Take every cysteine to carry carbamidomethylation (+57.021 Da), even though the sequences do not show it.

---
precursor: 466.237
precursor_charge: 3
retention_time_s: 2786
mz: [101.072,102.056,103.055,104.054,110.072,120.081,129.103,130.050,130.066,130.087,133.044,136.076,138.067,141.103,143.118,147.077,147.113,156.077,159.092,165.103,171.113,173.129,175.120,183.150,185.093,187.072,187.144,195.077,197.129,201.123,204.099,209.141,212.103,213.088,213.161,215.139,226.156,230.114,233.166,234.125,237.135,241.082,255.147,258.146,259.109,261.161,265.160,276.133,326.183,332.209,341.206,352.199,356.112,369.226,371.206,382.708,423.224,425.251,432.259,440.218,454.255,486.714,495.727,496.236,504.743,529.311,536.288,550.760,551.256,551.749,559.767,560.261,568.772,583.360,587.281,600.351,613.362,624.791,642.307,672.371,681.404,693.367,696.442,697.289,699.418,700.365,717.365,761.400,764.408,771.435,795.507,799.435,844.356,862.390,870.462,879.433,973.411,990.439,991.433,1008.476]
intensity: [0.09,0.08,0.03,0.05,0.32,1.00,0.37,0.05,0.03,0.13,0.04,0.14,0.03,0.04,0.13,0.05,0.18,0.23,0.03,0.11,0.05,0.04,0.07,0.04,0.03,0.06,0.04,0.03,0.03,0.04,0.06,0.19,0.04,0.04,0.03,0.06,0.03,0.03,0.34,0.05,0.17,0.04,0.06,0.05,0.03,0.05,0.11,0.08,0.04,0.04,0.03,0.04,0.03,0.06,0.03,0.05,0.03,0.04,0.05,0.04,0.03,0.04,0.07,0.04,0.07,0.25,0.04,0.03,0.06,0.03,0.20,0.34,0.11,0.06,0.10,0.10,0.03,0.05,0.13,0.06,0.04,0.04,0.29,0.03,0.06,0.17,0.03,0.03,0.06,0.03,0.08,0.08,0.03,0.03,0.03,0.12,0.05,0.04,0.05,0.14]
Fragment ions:
imm. Q: 101.072
imm. E: 102.056
imm. F: 120.081
y1-H2O: 129.103
y2-NH3^2+: 130.066
y1-NH3: 130.087
y1: 147.113
a2: 233.166
y2-H2O: 258.146
b2: 261.161
b3-H2O: 371.206
y6^2+: 382.708
y3: 423.224
y7^2+: 440.218
y8^2+: 504.743
y9-H2O^2+: 559.767
y9-NH3^2+: 560.261
y9^2+: 568.772
y10^2+: 642.307
y5: 693.367
y6: 764.408
y7: 879.433
y8: 1008.476
What it could be:
1. LFQEDANRFEK	0.99
Formula: C62H93N17O20; Theoretical neutral mass: 1395.6783 Da; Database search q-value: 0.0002; From protein: Glucose-6-phosphate isomerase (NEMVEDRAFT_v1g189712, A7SGU1); Residues: 29-39; Neutral mass: 1395.689 Da
Probable co-eluting peptide: HVLTIPPR [z=2] - y1 175.120, b2 237.135, y3 369.226, y5 583.360, y6 696.442, y7 795.507

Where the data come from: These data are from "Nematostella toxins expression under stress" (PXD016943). Sample: Nematostella vectensis. Conditions of this sample: material: whole polyps (3 females pooled); strain: North Carolina population; treatment: control (20 °C, normal conditions). Protein cleavage by trypsin. Spectra were recorded on Q Exactive using HCD fragmentation.